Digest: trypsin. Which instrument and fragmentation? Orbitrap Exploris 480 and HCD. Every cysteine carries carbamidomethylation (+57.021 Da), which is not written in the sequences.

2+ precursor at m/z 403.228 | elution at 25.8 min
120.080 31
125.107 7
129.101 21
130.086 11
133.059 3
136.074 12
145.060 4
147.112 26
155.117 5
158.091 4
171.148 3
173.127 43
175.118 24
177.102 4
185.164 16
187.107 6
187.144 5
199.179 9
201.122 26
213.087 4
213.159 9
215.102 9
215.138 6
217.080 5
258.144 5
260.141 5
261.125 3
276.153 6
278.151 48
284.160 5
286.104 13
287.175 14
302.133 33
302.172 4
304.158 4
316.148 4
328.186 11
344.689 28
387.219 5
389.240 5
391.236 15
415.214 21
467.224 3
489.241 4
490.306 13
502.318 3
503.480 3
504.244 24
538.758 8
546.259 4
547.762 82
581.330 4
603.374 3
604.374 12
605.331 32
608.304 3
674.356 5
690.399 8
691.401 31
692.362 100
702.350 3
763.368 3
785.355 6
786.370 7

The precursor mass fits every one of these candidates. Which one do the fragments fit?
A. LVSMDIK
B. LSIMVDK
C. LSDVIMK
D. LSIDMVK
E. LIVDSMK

C
The b and y ions that match come to 4 for A, 4 for B, 9 for C, 4 for D and 3 for E.

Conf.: 99%
Fragment ions: 129.101 [y1-H2O] | 130.086 [y1-NH3] | 147.112 [y1] | 173.127 [a2] | 201.122 [b2] | 260.141 [y2-H2O] | 261.125 [y2-NH3] | 278.151 [y2] | 302.133 [internal SDV] | 316.148 [b3] | 328.186 [internal DVI] | 387.219 [a4] | 391.236 [y3] | 415.214 [b4] | 490.306 [y4] | 605.331 [y5] | 674.356 [y6-H2O] | 692.362 [y6]